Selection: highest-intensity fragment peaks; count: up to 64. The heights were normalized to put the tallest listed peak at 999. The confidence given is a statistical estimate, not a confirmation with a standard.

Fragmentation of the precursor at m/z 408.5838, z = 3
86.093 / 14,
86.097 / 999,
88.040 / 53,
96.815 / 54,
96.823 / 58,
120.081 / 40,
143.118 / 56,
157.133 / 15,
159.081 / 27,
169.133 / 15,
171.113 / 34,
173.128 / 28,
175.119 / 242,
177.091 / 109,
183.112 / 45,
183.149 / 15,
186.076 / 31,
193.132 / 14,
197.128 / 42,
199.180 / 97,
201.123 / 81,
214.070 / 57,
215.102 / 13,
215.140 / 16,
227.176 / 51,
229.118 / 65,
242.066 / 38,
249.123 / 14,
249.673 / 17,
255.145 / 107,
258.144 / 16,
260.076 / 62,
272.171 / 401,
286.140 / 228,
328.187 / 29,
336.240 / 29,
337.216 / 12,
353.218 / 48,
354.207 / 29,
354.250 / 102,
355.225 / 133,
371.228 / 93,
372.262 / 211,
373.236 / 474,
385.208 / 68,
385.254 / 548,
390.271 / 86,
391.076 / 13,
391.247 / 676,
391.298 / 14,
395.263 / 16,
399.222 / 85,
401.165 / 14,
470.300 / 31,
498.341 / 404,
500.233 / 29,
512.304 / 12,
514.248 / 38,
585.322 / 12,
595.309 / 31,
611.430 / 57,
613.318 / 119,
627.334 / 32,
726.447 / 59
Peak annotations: 175.119 is y1, 272.171 is y2, 385.254 is y3, 193.132 is y3^2, 498.341 is y4, 249.673 is y4^2, 726.447 is y6, 229.118 is b2, 286.140 is b3, 399.222 is b4, 613.318 is b6, 255.145 is y2-17, 595.309 is b6-18, 201.123 is a2, 258.144 is a3, 371.228 is a4, 585.322 is a6, 143.118 is internal GL-28, 171.113 is internal GL, 199.180 is internal LI-28, 215.102 is internal VD, 227.176 is internal LI, 328.187 is internal LVD, 385.208 is internal DGLV, 86.097 is imm(L/I), 88.040 is imm(D)
Possible peptides:
1. LDGLVDLIIPR (prob. 99%)
Modified residues: none; Elemental formula: C56H98N14O16; Calculated mass: 1222.7285 Da; Error: +0.9 ppm; Intensity explained: 59%; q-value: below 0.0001

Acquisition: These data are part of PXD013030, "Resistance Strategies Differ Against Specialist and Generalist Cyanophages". Recorded for this sample: organism: Synechococcus; treatment: cyanophage infection. The protease used was trypsin. Spectra were recorded on Q Exactive using HCD fragmentation.